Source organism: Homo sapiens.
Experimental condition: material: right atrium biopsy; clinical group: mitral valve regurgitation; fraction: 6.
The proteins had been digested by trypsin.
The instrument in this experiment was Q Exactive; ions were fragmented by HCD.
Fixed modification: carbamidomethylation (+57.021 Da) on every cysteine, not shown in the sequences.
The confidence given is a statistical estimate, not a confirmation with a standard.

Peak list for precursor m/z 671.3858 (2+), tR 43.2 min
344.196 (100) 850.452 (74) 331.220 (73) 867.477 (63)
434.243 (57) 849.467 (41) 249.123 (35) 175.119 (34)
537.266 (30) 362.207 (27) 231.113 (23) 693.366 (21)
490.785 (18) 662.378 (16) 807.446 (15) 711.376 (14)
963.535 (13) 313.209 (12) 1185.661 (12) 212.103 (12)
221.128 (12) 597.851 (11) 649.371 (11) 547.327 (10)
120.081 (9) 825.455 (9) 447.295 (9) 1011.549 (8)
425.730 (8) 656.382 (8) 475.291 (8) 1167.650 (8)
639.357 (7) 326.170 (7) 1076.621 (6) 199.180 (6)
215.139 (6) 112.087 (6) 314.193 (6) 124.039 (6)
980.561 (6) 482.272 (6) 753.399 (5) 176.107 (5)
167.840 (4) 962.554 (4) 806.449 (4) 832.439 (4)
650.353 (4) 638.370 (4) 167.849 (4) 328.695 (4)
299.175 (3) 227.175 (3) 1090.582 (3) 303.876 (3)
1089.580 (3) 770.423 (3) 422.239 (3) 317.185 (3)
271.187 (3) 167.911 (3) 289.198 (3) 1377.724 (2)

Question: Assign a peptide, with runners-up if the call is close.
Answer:
#1 FTIIPNPLDRR: 0.99

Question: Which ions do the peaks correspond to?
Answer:
* 112.09 = immonium R-17
* 120.08 = immonium F
* 175.12 = y1
* 199.18 = int(II-28)
* 212.10 = int(PN)
* 215.14 = int(TI)
* 221.13 = a2
* 227.18 = int(II)
* 231.11 = b2-18
* 249.12 = b2
* 313.21 = y2-18
* 314.19 = y2-17
* 326.17 = int(PLD)
* 328.70 = y5^2
* 331.22 = y2
* 344.20 = b3-18
* 362.21 = b3
* 422.24 = int(IPNP)
* 425.73 = y7-17^2
* 434.24 = y7^2
* 447.30 = a4
* 475.29 = b4
* 482.27 = y8-17^2
* 490.79 = y8^2
* 537.27 = int(PNPLD)
* 547.33 = y9^2
* 597.85 = y10^2
* 638.37 = y5-18
* 639.36 = y5-17
* 656.38 = y5
* 662.38 = precursor-18^2
* 693.37 = int(PNPLDR)
* 753.40 = y6-17
* 770.42 = y6
* 849.47 = y7-18
* 850.45 = y7-17
* 867.48 = y7
* 962.55 = y8-18
* 963.54 = y8-17
* 980.56 = y8
* 1011.55 = b9
* 1076.62 = y9-17
* 1167.65 = b10

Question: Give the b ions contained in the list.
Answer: b2, b3, b4, b9 and b10.

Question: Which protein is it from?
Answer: Sarcoplasmic reticulum histidine-rich calcium-binding protein (HRC, P23327), residues 584 to 594.

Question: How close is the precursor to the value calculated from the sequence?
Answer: Theoretical m/z = 671.3855, thus error = +0.4 ppm.